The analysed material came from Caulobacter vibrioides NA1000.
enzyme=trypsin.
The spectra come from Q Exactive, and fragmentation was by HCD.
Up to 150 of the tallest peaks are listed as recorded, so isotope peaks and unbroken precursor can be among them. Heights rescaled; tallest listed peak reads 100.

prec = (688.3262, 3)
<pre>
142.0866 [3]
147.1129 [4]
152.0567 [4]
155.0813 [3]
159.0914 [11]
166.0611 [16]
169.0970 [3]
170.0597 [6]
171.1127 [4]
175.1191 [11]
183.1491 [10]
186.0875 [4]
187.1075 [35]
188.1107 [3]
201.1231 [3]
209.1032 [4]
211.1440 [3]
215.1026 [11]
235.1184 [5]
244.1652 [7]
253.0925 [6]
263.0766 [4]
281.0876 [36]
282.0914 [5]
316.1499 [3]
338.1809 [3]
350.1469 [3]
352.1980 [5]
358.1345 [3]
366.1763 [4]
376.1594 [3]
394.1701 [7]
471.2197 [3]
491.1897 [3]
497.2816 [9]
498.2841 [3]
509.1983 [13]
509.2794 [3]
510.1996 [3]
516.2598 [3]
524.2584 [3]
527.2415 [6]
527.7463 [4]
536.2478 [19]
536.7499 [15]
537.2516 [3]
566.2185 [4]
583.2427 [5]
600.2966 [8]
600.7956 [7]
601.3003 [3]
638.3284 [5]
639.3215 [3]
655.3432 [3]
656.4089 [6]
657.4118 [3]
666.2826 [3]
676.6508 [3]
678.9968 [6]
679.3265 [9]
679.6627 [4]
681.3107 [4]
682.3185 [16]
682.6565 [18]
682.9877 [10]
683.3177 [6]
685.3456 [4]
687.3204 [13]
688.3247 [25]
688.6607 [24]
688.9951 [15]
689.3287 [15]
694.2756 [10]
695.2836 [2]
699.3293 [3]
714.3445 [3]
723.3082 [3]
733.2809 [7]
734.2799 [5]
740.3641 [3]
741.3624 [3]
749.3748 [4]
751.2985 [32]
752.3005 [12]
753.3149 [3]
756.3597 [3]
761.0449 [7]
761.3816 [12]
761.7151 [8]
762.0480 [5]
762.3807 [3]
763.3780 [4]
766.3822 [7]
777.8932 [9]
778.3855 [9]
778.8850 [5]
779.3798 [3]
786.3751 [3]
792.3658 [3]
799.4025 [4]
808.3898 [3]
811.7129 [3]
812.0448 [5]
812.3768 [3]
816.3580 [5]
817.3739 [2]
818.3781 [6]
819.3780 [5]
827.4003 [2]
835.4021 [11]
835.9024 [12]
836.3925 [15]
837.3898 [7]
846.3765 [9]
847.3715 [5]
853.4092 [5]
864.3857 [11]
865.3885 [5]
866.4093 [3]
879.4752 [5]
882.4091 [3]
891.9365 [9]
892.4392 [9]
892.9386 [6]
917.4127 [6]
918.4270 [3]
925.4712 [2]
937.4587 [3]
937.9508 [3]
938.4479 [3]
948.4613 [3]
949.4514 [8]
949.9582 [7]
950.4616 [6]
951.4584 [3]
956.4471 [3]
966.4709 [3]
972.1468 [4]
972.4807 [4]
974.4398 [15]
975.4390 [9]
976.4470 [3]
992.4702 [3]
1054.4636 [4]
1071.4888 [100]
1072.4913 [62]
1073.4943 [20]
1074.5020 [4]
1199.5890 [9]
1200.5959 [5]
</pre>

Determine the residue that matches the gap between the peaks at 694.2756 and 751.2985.
Delta = 57.0229; match: glycine (G) (residue mass 57.0215).

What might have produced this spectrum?
1) (+27.99)-HDLDGQGLKPGTEYWYR: 85%
2) another sequence or form: 15%

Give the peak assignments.
155.0813 -> PG internal; 159.0914 -> immonium W; 166.0611 -> b(1); 171.1127 -> GL internal; 175.1191 -> y(1); 186.0875 -> GQ internal; 253.0925 -> a(2); 263.0766 -> b(2)-H2O; 281.0876 -> b(2); 282.0914 -> b(2) M+1; 338.1809 -> y(2); 350.1469 -> YW internal; 358.1345 -> DGQG internal; 366.1763 -> a(3); 376.1594 -> b(7)(2+); 394.1701 -> b(3); 491.1897 -> b(4)-H2O; 509.1983 -> b(4); 510.1996 -> b(4) M+1; 524.2584 -> y(3); 527.2415 -> y(8)-H2O(2+); 527.7463 -> y(8)-H2O(2+) M+1; 536.2478 -> y(8)(2+); 536.7499 -> y(8)(2+) M+1; 537.2516 -> y(8)(2+) M+2; 566.2185 -> b(5); 600.2966 -> y(9)(2+); 600.7956 -> y(9)(2+) M+1; 601.3003 -> y(9)(2+) M+2; 666.2826 -> a(6); 682.3185 -> p-H2O(3+); 682.6565 -> p-H2O(3+) M+1; 682.9877 -> p-H2O(3+) M+2; 683.3177 -> p-H2O(3+) M+3; 685.3456 -> y(11)(2+); 688.3247 -> p(3+); 688.6607 -> p(3+) M+1; 688.9951 -> p(3+) M+2; 689.3287 -> p(3+) M+3; 694.2756 -> b(6); 695.2836 -> b(6) M+1; 723.3082 -> a(7); 733.2809 -> b(7)-H2O; 734.2799 -> b(7)-H2O M+1; 740.3641 -> y(12)-H2O(2+); 749.3748 -> y(12)(2+); 751.2985 -> b(7); 752.3005 -> b(7) M+1; 777.8932 -> y(13)(2+); 816.3580 -> y(5); 835.4021 -> y(14)(2+); 835.9024 -> y(14)(2+) M+1; 836.3925 -> a(8); 837.3898 -> a(8) M+1; 846.3765 -> b(8)-H2O; 864.3857 -> b(8); 865.3885 -> b(8) M+1; 891.9365 -> y(15)(2+); 892.4392 -> y(15)(2+) M+1; 892.9386 -> y(15)(2+) M+2; 917.4127 -> y(6); 949.4514 -> y(16)(2+); 949.9582 -> y(16)(2+) M+1; 950.4616 -> y(16)(2+) M+2; 974.4398 -> y(7); 975.4390 -> y(7) M+1; 976.4470 -> y(7) M+2; 992.4702 -> b(9); 1054.4636 -> y(8)-NH3; 1071.4888 -> y(8); 1072.4913 -> y(8) M+1; 1073.4943 -> y(8) M+2; 1074.5020 -> y(8) M+3; 1199.5890 -> y(9); 1200.5959 -> y(9) M+1

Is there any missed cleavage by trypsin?
There are none.

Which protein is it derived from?
Alkaline phosphatase (CCNA_00487, A0A0H3C5Z5), residues 100 to 116.

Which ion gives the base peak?
Ion y(8) is the peak at m/z 1071.4888: the last 8 residues (PGTEYWYR), charge 1+.

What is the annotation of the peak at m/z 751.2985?
The ion observed at m/z 751.2985 is b(7). It represents the first 7 residues (HDLDGQG), charge 1+.